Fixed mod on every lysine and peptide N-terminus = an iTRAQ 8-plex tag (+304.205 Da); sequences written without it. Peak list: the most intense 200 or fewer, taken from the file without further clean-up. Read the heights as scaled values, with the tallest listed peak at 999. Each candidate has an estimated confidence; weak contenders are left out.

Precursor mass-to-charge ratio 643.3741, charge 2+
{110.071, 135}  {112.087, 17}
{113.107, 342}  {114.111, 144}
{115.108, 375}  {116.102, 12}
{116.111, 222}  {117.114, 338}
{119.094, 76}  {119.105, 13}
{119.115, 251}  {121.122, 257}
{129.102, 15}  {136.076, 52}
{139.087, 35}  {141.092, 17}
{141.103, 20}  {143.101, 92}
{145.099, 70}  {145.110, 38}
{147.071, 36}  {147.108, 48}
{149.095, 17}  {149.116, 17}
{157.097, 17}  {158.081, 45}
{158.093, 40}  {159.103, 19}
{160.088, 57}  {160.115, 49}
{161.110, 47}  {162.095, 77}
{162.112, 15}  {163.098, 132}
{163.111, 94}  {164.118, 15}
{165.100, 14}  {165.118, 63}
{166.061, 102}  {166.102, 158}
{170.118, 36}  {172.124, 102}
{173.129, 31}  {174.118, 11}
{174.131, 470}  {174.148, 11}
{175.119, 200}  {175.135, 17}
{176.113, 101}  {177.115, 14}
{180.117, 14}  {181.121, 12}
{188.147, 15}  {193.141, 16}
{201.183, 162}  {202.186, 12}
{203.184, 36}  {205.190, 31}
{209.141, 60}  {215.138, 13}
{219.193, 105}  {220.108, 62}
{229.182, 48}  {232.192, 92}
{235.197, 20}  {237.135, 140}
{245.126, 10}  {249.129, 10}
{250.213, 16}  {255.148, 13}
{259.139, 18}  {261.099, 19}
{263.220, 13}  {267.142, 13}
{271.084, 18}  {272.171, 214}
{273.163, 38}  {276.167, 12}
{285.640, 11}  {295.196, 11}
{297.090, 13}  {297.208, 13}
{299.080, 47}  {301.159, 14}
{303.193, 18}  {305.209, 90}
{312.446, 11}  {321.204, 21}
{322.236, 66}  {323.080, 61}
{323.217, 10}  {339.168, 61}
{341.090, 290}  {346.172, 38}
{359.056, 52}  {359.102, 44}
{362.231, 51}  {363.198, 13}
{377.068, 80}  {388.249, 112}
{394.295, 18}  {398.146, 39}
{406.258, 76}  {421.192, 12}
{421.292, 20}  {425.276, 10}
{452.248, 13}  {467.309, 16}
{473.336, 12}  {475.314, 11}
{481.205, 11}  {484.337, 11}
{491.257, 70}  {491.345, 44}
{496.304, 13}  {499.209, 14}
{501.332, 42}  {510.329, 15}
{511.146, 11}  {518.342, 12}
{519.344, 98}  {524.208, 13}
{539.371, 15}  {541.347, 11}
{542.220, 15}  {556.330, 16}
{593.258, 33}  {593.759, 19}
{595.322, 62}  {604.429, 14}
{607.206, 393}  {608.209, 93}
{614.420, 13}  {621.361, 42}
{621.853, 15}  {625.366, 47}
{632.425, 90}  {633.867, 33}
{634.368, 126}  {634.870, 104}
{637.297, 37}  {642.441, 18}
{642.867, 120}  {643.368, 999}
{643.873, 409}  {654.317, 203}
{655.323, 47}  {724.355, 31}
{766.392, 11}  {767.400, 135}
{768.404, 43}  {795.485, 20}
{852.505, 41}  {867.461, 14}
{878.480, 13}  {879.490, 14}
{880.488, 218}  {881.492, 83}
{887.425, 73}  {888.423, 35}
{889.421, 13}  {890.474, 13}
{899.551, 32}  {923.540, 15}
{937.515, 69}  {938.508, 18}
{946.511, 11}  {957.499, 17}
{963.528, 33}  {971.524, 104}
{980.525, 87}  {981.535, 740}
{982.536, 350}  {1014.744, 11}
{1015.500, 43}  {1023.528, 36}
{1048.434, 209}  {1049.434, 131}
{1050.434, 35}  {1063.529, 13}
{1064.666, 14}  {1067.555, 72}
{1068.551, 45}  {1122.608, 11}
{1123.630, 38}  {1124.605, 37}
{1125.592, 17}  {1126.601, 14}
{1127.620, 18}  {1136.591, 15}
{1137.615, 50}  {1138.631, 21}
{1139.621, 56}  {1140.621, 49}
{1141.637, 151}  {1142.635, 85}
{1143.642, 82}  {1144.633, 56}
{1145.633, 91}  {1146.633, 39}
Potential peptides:
1. TLIYGATSR	almost certain, 99%
PTMs: only the fixed ones
Chemical formula: C50[13C]7H96N15[15N]O17
Intensity explained: 38%
Measured neutral mass: 1284.734 Da
Order not shown by the fragments: T7-S8
Annotation:
- 643.368: prec^2
- 643.873: prec^2 iso1
- 115.108: reporter
- 113.107: reporter
- 117.114: reporter
- 121.122: reporter
- 119.115: reporter
- 116.111: reporter
- 880.488: y(8)
- 654.317: y(6)
- 175.119: y(1)
- 114.111: reporter
- 767.400: y(7)
- 634.368: prec-18^2
- 634.870: prec-18^2 iso1
- 519.344: b(2)
- 632.425: b(3)
- 305.209: cleaved tag
- 881.492: y(8) iso1
- 406.258: b(1)
- 491.257: y(5)
- 136.076: imm Y
- 655.323: y(6) iso1
- 491.345: a(2)
- 768.404: y(7) iso1
- 501.332: b(2)-18
- 852.505: b(5)
- 158.093: y(1)-17
- 346.172: y(3)-17
- 637.297: y(6)-17
- 795.485: b(4)
- 112.087: imm R-17
- 923.540: b(6)
- 604.429: a(3)
- 119.105: reporter
- 614.420: b(3)-18
- 363.198: y(3)
- 116.102: reporter
- 245.126: y(2)-17

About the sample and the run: Source species: Bos taurus. The study examines how infection with the liver fluke Fasciola gigantica changes the serum proteome of water buffaloes, in search of diagnostic biomarkers. Infected and mock-infected buffaloes were sampled at 3, 42 and 70 days post-infection, and pooled serum samples were compared by iTRAQ 8-plex labelling. Selected proteins were then validated by PRM. Experimental condition: material: serum; extract: abundant protein depletion (ProteoMiner), tryptic peptides. The sample was digested using trypsin. Spectra from LTQ Orbitrap, fragmentation method HCD.